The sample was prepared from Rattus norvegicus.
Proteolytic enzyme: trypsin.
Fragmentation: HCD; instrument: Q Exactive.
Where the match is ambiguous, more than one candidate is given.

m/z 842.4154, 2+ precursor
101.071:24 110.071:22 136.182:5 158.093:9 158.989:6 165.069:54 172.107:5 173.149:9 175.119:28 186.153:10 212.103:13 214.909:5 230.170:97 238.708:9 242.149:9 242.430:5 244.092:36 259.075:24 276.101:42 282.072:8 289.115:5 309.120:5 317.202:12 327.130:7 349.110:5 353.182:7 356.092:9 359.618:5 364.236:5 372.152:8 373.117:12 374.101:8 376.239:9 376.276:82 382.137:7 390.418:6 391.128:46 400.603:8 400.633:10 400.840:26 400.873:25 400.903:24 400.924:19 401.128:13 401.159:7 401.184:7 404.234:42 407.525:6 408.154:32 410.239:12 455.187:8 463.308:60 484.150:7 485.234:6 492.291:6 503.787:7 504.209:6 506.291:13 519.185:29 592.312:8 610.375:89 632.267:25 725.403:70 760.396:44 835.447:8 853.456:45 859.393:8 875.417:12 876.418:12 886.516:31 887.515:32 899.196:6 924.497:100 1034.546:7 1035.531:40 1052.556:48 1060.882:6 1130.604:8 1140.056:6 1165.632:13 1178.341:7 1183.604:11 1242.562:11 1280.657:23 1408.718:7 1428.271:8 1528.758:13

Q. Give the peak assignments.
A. {"924.50": "y6", "230.17": "whole tag", "610.38": "y3", "376.28": "y1", "725.40": "y4", "463.31": "y2", "1052.56": "y7", "391.13": "b3", "853.46": "y5", "276.10": "b2", "1035.53": "y7-NH3", "244.09": "int. QD", "519.19": "b4", "632.27": "b5", "259.08": "b2-NH3", "101.07": "Q immonium", "1165.63": "y8", "212.10": "b2-CH4SO", "373.12": "b3-H2O", "242.15": "int. QL", "374.10": "b3-NH3", "372.15": "int. QDQ", "835.45": "y5-H2O", "455.19": "b4-CH4SO", "327.13": "b3-CH4SO", "1408.72": "y10", "1034.55": "y7-H2O", "485.23": "int. QDQL"}

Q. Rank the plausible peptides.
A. M[+15.9949]QDQLQAQDFSK[+229.1629] (prob. 99%)

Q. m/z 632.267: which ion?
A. m/z 632.267 is due to b5, that is, the first 5 residues (MQDQL), charge 1+.

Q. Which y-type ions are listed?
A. y1, y2, y3, y4, y5, y6, y7, y8 and y10.

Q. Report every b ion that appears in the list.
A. b2, b3, b4 and b5.

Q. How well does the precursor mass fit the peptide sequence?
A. That is an error of +1.5 ppm, since the calculated m/z is 842.4141.